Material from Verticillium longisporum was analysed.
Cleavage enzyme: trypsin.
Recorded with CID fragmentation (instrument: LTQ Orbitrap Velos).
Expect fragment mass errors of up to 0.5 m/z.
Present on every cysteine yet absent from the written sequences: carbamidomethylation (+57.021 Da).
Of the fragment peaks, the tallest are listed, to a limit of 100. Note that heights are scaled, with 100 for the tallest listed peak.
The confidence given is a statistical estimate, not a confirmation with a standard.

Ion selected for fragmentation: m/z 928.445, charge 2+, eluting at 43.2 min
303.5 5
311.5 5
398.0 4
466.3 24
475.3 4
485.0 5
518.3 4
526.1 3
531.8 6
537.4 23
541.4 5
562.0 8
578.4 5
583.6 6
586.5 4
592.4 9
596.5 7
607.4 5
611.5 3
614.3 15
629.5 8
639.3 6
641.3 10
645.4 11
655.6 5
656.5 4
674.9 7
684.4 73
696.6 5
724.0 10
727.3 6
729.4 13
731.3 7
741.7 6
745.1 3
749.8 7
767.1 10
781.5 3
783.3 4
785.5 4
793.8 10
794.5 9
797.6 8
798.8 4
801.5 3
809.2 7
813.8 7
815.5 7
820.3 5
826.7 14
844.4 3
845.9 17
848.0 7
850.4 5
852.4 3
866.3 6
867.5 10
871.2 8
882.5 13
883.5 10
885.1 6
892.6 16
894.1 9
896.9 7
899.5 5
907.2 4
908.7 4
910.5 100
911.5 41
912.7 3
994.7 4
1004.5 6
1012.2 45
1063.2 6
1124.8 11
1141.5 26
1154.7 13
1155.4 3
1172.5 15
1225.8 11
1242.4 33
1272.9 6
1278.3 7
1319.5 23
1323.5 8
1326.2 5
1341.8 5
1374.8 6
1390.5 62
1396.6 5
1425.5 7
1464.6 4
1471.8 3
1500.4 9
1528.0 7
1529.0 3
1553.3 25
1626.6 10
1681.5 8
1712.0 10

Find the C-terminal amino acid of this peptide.
R, that is, arginine.

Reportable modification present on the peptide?
No, nothing to report.

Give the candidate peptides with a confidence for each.
AAGEGEVTESQLFAYAGR, probability 99%

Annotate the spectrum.
  466.3 y4
  537.4 y5 +A
  684.4 y6 +F
  1012.2 y9 +SQL
  1141.5 y10 +E
  1242.4 y11 +T
  1341.8 y12 +V
  614.3 b7
  844.4 b9 +TE
  1172.5 b12 +SQL
  1319.5 b13 +F
  1390.5 b14 +A
  1681.5 b17 +YAG
  1323.5 y12-H2O
  1155.4 b12-NH3